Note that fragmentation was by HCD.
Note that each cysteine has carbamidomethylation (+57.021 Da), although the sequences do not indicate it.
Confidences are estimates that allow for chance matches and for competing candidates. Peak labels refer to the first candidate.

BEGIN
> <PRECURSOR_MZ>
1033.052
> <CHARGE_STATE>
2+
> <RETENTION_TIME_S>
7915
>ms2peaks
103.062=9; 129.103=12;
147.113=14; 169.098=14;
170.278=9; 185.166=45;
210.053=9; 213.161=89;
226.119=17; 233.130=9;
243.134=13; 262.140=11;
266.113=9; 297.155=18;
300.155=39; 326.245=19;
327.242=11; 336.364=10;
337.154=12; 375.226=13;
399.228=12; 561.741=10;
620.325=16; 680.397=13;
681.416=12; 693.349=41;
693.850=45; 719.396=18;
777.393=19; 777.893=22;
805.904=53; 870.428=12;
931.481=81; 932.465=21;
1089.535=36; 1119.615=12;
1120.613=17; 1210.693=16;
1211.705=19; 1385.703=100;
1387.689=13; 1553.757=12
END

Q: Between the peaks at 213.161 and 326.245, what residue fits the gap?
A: The peaks are 113.084 apart, matching leucine or isoleucine (L/I) with residue mass 113.084.

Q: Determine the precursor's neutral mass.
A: The expression (m/z − 1.00728) × 2 evaluates to 2064.089 Da.

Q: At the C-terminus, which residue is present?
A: Lysine, i.e. K.

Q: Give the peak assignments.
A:
1385.703  y14
213.161  b2
931.481  y9
805.904  y17 2+
693.850  y14 2+ isotope
185.166  a2
693.349  y14 2+
300.155  int(LEG)
1089.535  y11
777.893  y16 2+ isotope
326.245  b3
777.393  y16 2+
297.155  int(PAQ)
719.396  y7
226.119  int(GPA)
620.325  y6
169.098  int(PA)
147.113  y1
243.134  int(LE)
375.226  y3
680.397  b7
870.428  y18 2+
1553.757  y16
129.103  y1-H2O
262.140  y2

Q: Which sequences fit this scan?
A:
1) IVLEGPAPAQGTPDVSSALDK - confident